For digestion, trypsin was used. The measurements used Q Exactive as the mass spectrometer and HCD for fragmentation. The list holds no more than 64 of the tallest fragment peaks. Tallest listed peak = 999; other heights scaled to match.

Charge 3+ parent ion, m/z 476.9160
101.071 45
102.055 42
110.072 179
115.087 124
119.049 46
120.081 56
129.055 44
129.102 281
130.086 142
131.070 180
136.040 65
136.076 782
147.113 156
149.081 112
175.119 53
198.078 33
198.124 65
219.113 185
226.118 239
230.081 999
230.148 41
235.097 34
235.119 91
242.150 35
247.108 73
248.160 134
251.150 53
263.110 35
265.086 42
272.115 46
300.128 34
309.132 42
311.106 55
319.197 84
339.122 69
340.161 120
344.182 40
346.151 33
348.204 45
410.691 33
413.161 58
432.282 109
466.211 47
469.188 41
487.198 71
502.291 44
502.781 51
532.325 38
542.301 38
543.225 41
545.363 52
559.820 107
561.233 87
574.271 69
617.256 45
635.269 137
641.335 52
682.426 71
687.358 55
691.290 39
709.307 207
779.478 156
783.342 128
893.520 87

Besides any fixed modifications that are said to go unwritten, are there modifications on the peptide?
Yes, this peptide carries oxidation on M2.

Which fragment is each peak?
y1 at 147.113, y2 at 248.160, y3 at 319.197, y4 at 432.282, y5 at 545.363, y6 at 682.426, y7 at 779.478, y8 at 893.520, y10^2 at 559.820, b2 at 311.106, y1-H2O at 129.102, y1-NH3 at 130.086, y2-H2O at 230.148, y9-H2O^2 at 502.291, y9-NH3^2 at 502.781, b2-CH4SO at 247.108, int(PQN) at 340.161, int(PHI) at 348.204, int(M[Oxidation]PQN) at 487.198, int(PHIIA) at 532.325, int(PQNPH) at 574.271, int(PQNPHI) at 687.358, immonium Q at 101.071, immonium H at 110.072, immonium Y at 136.076

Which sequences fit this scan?
- YM[Oxidation]PQNPHIIATK | 99%

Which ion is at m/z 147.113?
The peak at m/z 147.113 belongs to y1, i.e. the last residue (K), charge 1+.

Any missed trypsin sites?
None were missed.